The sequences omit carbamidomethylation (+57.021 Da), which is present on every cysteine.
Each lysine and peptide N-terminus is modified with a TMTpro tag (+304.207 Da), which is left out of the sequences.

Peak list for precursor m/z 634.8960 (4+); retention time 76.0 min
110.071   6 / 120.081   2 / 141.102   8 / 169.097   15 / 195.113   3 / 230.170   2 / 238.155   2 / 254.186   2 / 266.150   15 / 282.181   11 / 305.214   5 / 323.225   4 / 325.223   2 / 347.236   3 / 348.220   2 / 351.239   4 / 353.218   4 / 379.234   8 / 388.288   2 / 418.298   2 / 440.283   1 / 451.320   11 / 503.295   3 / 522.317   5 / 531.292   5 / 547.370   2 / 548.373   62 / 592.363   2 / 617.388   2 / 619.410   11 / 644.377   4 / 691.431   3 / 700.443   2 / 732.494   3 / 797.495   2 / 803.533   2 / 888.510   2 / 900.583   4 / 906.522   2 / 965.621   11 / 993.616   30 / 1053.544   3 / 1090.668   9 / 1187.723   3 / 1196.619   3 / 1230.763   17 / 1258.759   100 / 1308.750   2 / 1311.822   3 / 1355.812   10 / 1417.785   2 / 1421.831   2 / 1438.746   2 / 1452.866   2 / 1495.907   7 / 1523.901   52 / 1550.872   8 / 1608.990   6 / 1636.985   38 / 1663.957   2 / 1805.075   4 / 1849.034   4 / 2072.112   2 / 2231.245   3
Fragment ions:
y_1	451.320
y_2	548.373
y_3	619.410
y_4	732.494
y_5	803.533
y_6	900.583
b_4	700.443
b_5	797.495
b_7	993.616
b_8	1090.668
b_9	1187.723
b_10	1258.759
b_11	1355.812
b_12	1452.866
b_13	1523.901
b_14	1636.985
b_16	1805.075
a_7	965.621
a_10	1230.763
a_13	1495.907
a_14	1608.990
AP-CO internal	141.102
AP internal	169.097
PP internal	195.113
PAP internal	266.150
PAL internal	282.181
ALPA internal	353.218
PPAL internal	379.234
PPAPPA internal	531.292
intact tag	305.214
Peptide call: RAPAPPVPPAPPALPALAPK [near certain, 99%]
Share of listed intensity explained: 83%; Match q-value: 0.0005; Measured neutral mass: 2535.555 Da; Residues the ladder does not order: R1-A4, P6-V7

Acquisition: The sample material stems from Rattus norvegicus. Sample details: material: hippocampus; time: aged (70 weeks old at start); tmt mix: ethanol gavage and water gavage rats; fraction: 5. Enzyme: trypsin. Spectra were acquired on Q Exactive HF.